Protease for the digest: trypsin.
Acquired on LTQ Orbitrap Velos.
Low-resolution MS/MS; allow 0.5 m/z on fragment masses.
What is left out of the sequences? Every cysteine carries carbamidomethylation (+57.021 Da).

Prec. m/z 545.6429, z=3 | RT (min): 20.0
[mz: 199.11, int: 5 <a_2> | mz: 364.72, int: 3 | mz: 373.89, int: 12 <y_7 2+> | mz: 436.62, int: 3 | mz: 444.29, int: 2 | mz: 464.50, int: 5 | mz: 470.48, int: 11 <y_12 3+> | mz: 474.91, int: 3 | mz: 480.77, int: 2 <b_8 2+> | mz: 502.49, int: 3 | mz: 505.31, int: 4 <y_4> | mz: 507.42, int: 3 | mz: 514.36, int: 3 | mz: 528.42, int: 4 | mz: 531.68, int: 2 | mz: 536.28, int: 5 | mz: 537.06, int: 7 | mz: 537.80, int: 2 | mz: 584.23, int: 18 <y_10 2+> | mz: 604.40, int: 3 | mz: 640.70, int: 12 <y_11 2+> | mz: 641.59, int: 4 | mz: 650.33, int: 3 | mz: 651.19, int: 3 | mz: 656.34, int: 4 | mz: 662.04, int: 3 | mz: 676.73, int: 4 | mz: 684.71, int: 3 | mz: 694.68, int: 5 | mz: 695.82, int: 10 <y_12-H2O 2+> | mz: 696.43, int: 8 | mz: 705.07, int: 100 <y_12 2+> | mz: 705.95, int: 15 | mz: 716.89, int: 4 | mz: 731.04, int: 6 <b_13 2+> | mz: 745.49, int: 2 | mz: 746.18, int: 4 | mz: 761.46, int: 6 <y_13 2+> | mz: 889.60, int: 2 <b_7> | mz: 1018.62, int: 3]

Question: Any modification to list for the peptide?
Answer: No, none to report.

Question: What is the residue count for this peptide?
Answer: A total of 14 residues.

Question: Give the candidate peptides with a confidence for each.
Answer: IIELYKEAGISKDR
Reliability: 0.99
Alternatives: none close

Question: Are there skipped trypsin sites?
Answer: Yes: after K6 and K12 (2 in all).

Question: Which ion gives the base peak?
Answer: m/z 705.07 is identified as y_12 2+, representing the last 12 residues (ELYKEAGISKDR), charge 2+.

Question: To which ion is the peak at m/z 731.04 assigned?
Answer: m/z: 731.04 | Ion: b_13 2+ | Description: the first 13 residues (IIELYKEAGISKD), charge 2+

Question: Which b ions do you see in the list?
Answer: b7, b8 and b13.